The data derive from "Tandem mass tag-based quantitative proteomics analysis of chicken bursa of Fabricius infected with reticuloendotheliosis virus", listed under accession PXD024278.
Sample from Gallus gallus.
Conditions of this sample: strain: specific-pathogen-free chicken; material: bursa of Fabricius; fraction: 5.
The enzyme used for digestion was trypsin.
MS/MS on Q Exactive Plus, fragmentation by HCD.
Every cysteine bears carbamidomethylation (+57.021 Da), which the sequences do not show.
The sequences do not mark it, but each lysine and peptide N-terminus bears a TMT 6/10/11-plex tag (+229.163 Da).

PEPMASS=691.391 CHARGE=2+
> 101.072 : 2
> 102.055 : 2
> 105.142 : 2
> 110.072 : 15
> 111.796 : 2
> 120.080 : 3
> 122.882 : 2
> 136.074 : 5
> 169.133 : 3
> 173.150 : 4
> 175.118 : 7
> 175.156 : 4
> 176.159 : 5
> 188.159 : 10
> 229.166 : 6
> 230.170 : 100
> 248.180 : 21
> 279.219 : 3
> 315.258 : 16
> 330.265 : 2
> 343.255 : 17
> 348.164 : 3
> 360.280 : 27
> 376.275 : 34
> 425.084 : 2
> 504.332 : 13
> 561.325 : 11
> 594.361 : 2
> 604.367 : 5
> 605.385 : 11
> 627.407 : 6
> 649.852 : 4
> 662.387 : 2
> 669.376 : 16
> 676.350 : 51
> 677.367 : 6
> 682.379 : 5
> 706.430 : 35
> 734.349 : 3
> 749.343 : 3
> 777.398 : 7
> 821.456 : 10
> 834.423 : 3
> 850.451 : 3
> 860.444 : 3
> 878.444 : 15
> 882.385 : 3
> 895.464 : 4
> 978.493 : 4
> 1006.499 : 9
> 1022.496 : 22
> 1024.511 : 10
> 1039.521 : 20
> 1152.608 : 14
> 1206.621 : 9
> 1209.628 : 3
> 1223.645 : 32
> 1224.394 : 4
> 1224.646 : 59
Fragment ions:
y1+ 376.275
y2+ 504.332
y3+ 605.385
y4+ 706.430
y5+ 821.456
y6+ 1039.521
b1+ 343.255
b2+ 561.325
b3+ 676.350
b4+ 777.398
b5+ 878.444
b6+ 1006.499
y6-NH3+ 1022.496
b5-H2O+ 860.444
a1+ 315.258
a5+ 850.451
precursor-H2O++ 682.379
immonium Q 101.072
tag ion 230.170
Hits:
1) IW(diox)DTTQK (0.90)
Mods: dioxidation on W2 | From protein: WD repeat-containing protein 1 (WDR1, O93277) | Position in protein: 86-92 | Taxon: Gallus gallus | Measured neutral mass: 1380.767 Da | Residues the ladder does not order: none